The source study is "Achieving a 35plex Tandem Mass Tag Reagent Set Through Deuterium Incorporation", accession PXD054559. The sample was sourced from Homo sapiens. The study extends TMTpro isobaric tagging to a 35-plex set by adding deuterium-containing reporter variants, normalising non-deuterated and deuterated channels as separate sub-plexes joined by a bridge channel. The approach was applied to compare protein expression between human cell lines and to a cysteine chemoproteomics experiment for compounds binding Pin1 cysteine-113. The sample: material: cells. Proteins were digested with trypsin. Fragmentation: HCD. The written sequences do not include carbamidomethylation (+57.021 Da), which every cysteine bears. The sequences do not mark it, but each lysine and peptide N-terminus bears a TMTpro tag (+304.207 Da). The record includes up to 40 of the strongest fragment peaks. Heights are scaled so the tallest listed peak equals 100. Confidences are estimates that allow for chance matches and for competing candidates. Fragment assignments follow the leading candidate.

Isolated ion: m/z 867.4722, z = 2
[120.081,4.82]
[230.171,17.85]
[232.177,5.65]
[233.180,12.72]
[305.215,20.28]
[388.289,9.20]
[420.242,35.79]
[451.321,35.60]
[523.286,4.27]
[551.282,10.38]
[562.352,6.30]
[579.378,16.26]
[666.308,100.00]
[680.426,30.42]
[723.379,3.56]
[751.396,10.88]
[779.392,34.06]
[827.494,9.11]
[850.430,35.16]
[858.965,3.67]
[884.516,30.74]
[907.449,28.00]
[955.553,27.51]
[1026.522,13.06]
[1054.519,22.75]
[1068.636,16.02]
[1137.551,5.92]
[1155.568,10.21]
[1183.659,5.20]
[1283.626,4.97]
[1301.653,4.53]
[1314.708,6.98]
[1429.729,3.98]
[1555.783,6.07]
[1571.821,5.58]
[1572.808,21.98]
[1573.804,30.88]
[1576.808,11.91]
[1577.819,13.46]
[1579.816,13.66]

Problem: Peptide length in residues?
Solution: 10 amino acid residues.

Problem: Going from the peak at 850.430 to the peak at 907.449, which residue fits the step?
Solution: Subtraction gives 57.019, which matches the residue mass of glycine (G) (57.021).

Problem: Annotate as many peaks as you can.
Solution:
y1 451.321
y2 579.378
y3 680.426
y4 827.494
y5 884.516
y6 955.553
y7 1068.636
y8 1183.659
y9 1314.708
b1 420.242
b2 551.282
b3 666.308
b4 779.392
b5 850.430
b6 907.449
b7 1054.519
b8 1155.568
b9 1283.626
y2-17 562.352
b8-18 1137.551
a2 523.286
a4 751.396
a7 1026.522
prec-17^2 858.965
F immonium 120.081
intact tag 305.215

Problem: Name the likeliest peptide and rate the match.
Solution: DMDIAGFTQK
Probability correct: 99%

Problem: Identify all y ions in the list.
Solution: y1, y2, y3, y4, y5, y6, y7, y8 and y9.